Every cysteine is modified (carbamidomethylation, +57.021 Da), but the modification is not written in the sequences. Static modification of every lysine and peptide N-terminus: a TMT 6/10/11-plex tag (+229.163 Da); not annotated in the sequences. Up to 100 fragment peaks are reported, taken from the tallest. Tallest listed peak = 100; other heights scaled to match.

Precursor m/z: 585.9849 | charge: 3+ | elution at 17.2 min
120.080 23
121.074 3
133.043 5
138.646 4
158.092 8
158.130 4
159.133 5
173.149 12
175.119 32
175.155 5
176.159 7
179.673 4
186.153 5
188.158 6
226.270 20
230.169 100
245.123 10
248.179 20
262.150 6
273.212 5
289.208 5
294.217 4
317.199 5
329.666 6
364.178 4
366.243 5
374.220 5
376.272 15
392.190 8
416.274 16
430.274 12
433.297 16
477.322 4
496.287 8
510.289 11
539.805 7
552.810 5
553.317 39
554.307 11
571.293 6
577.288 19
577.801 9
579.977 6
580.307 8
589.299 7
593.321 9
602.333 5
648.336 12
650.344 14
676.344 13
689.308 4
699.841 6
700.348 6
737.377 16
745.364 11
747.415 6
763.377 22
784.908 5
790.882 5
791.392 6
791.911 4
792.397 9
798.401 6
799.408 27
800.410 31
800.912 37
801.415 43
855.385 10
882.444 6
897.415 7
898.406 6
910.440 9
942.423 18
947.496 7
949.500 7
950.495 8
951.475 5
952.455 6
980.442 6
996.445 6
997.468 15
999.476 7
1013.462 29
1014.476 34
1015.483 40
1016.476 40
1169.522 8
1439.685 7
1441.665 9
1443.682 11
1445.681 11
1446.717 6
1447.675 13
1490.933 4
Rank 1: KSGQCSGCGK
Match confidence: very likely, 90%
PTMs: only the fixed ones
Calculated monoisotopic mass: 1754.9376 Da
Mass error: -2.7 ppm
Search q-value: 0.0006
Measured neutral mass: 1754.933 Da
Order taken from the database: S2-G3
Peaks accounted for: 230.169 = cleaved tag; 416.274 = y2-NH3; 433.297 = y2; 737.377 = y5; 376.272 = y1; 650.344 = y4; 430.274 = b4²⁺; 510.289 = b5²⁺; 593.321 = y3; 1169.522 = y9; 580.307 = precursor-NH3³⁺; 897.415 = y6; 579.977 = precursor-H2O³⁺; 366.243 = b3²⁺; 133.043 = imm(C(cam)); 294.217 = b1²⁺

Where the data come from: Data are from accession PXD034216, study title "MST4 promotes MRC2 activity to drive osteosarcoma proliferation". Sampled organism(s): Homo sapiens. The protease here was trypsin. The mass spectrometer used was Orbitrap Fusion, with HCD as the fragmentation method.